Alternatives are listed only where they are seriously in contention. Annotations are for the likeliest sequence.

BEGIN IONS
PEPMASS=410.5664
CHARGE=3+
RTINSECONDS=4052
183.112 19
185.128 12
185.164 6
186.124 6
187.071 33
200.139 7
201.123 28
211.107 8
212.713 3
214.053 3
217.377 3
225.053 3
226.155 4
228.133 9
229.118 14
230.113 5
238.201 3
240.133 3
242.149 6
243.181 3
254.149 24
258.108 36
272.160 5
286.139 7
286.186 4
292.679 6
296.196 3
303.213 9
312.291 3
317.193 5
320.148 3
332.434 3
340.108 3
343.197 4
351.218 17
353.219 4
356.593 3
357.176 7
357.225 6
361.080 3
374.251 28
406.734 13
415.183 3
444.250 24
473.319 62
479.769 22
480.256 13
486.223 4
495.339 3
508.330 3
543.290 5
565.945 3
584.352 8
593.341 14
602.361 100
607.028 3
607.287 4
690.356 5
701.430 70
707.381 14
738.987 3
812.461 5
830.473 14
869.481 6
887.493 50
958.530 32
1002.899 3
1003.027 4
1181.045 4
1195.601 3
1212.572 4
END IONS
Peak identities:
303.213 → y2 +KR
374.251 → y3 +A
473.319 → y4 +V
602.361 → y5 +E
701.430 → y6 +V
351.218 → y6 2+
830.473 → y7 +E
887.493 → y8 +G
444.250 → y8 2+
958.530 → y9 +A
479.769 → y9 2+
272.160 → b3 +ASL
343.197 → b4 +A
286.186 → y2-NH3
357.225 → y3-NH3
584.352 → y5-H2O
292.679 → y5-H2O 2+
812.461 → y7-H2O
406.734 → y7-H2O 2+
869.481 → y8-H2O
254.149 → b3-H2O
183.112 → SL-H2O internal
185.128 → LA internal
187.071 → GE internal
200.139 → AK internal
201.123 → SL internal
211.107 → EV-H2O internal
229.118 → EV internal
242.149 → LAG internal
258.108 → AGE internal
286.139 → GEV internal
357.176 → AGEV internal
415.183 → GEVE internal
Call: ASLAGEVEVAKR
Probability correct: 0.99
Monoisotopic mass: 1228.6776 Da; Error: -0.1 ppm; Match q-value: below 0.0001; Protein: Transporter (CT1745, Q8KBP0); Position in protein: 193-204; Protein's organism: Chlorobaculum tepidum; Measured neutral mass: 1228.677 Da

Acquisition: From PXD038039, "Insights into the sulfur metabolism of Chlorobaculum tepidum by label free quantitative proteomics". Organism of origin: Chlorobaculum tepidum TLS. Sample conditions: material: whole cell lysate; time: 40 hours post incubation. Proteolysis was carried out with trypsin. Ions fragmented via HCD.